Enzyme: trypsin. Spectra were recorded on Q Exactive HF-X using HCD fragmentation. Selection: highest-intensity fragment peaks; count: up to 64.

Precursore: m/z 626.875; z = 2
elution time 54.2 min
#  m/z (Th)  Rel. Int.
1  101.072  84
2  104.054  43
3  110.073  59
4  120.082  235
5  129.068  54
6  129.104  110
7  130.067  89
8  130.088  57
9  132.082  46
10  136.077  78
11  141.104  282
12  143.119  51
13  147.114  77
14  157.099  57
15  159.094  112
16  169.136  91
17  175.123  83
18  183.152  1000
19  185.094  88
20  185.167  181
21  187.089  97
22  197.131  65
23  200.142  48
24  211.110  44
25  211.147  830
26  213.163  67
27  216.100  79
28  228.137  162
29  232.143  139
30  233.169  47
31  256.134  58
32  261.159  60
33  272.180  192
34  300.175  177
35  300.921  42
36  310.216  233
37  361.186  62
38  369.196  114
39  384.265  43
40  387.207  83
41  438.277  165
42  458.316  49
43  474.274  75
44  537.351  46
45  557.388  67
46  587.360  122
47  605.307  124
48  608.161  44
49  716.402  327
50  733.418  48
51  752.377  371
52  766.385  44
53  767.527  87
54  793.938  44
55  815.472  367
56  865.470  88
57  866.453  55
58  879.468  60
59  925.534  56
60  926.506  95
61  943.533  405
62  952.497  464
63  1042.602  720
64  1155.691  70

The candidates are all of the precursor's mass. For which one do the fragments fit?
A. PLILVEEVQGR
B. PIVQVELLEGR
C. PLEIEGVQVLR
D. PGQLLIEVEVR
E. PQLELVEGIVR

Best fit: B
Counting the matched b and y ions gives 4 for A, 12 for B, 4 for C, 1 for D and 2 for E.

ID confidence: almost certain
Identified fragments: 101.07 (imm. Q); 175.12 (y1); 183.15 (a2); 185.17 (int. IV-CO); 200.14 (int. VQ-CO); 211.15 (b2); 213.16 (int. IV); 228.14 (int. VQ); 232.14 (y2); 310.22 (b3); 361.19 (y3); 438.28 (b4); 474.27 (y4); 537.35 (b5); 587.36 (y5); 716.40 (y6); 815.47 (y7); 926.51 (y8-NH3); 943.53 (y8); 1042.60 (y9); 1155.69 (y10)